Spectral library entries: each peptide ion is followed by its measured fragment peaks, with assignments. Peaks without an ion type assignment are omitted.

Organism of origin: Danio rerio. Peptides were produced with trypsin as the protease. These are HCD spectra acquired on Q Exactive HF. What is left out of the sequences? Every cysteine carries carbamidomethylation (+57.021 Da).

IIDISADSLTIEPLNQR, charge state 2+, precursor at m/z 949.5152
[227.176, 3107] <b2>, [342.203, 8851] <b3>, [627.358, 10000] <y5>, [722.386, 6458] <y13(2+)>, [756.401, 9090] <y6>
[869.495, 3555] <y7>, [970.536, 9697] <y8>, [1285.674, 3184] <y11>, [1443.747, 4746] <y13>
Match confidence: 0.99

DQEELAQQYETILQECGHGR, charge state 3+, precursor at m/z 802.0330
[200.103, 1625] <internal AQ>, [227.066, 3839] <b2-17>, [232.139, 3158] <y2>, [244.093, 10000] <b2>, [259.095, 2115] <internal EE>
[373.136, 3898] <b3>, [502.180, 3322] <b4>, [585.791, 1882] <y10(2+)>, [586.256, 2497] <y5>, [715.297, 3039] <y6>
[795.882, 2265] <y13(2+)>, [843.358, 5155] <y7>, [851.388, 5134] <y14-17(2+)>, [859.898, 3194] <y14(2+)>, [886.426, 2510] <y15-18(2+)>
[895.422, 9581] <y15(2+)>, [951.949, 2989] <y16(2+)>, [956.434, 6367] <y8>, [1016.474, 2443] <y17(2+)>, [1081.002, 3372] <y18(2+)>
[1081.506, 5141] <y18(2+) M+1>, [1170.564, 4619] <y10>
Match confidence: 0.99

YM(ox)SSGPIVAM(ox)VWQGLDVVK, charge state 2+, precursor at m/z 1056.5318
[147.113, 1535] <y1>, [246.182, 1751] <y2>, [311.106, 5364] <b2>, [398.139, 1493] <b3>, [460.278, 2382] <y4>
[467.164, 1925] <b4-18>, [524.182, 2075] <b5-18>, [630.385, 4810] <y6>, [688.329, 1309] <b7-64>, [741.413, 1546] <y7-17>
[752.330, 1911] <b7>, [758.439, 1983] <y7>, [851.395, 2817] <b8>, [858.436, 1668] <b9-64>, [944.525, 6150] <y8>
[1025.576, 2774] <y9-18>, [1043.586, 2768] <y9>, [1190.634, 3554] <y10>, [1261.664, 10000] <y11>, [1360.729, 5450] <y12>
[1570.872, 3327] <y14>, [1627.879, 2443] <y15>, [1714.909, 1310] <y16>, [1801.959, 2248] <y17>
Match confidence: 0.99